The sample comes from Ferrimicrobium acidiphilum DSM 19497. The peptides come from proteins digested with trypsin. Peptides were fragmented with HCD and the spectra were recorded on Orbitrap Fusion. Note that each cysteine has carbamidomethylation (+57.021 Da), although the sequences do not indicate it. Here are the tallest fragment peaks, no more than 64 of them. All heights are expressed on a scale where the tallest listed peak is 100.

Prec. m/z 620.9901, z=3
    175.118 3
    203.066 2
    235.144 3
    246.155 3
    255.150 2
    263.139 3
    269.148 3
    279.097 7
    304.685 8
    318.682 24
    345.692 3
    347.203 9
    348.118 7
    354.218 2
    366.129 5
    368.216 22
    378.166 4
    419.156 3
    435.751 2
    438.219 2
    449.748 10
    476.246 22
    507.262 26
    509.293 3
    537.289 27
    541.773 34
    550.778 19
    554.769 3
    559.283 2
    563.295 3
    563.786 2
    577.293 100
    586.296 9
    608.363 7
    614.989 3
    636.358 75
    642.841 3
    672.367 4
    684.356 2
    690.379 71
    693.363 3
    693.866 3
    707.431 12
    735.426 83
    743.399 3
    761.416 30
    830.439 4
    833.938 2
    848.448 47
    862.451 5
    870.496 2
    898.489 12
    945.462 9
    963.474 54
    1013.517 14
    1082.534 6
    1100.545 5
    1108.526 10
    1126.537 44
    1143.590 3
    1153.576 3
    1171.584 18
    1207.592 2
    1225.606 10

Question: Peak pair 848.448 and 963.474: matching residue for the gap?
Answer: Delta = 115.026; match: aspartate (D) (residue mass 115.027).

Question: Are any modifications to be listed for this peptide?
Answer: No.

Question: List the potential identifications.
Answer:
- RHGSVVVYDSALTETAR, confident, 99%

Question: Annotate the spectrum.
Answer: 577.293 = y(5), 735.426 = b(7), 636.358 = b(6), 690.379 = y(6), 963.474 = y(9), 848.448 = y(8), 1126.537 = y(10), 541.773 = b(10)-H2O^2, 761.416 = y(7), 537.289 = b(5), 507.262 = b(9)^2, 318.682 = b(6)^2, 476.246 = y(4), 368.216 = b(7)^2, 550.778 = b(10)^2, 1171.584 = b(11), 1013.517 = b(9), 707.431 = a(7), 898.489 = b(8), 1225.606 = y(11), 1108.526 = y(10)-H2O, 449.748 = b(8)^2, 347.203 = y(3), 945.462 = y(9)-H2O, 586.296 = b(11)^2, 608.363 = a(6), 279.097 = int. YD, 348.118 = int. YDS-H2O, 1082.534 = b(10)-H2O, 366.129 = int. YDS, 1100.545 = b(10), 378.166 = int. VYD, 830.439 = y(8)-H2O, 672.367 = y(6)-H2O, 269.148 = b(5)^2, 693.866 = b(13)^2 13C, 693.363 = b(13)^2, 175.118 = y(1), 509.293 = a(5), 614.989 = p-H2O^3, 345.692 = y(6)^2, 642.841 = b(12)^2, 1143.590 = a(11), 554.769 = y(10)-H2O^2, 1153.576 = b(11)-H2O, 246.155 = y(2), 263.139 = int. VY, 743.399 = y(7)-H2O, 235.144 = int. VY-CO, 559.283 = y(5)-H2O, 438.219 = b(4), 870.496 = a(8), 684.356 = b(13)-H2O^2, 1207.592 = y(11)-H2O, 203.066 = int. DS

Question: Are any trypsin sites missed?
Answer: The peptide has 1, after R1.

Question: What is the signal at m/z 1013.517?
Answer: That peak, m/z 1013.517, is b(9): the first 9 residues (RHGSVVVYD), charge 1+.

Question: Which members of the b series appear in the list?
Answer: b4, b5, b6, b7, b8, b9, b10, b11, b12 and b13.

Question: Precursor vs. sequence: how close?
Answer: The m/z should be 620.9903 in theory, so the error is -0.3 ppm.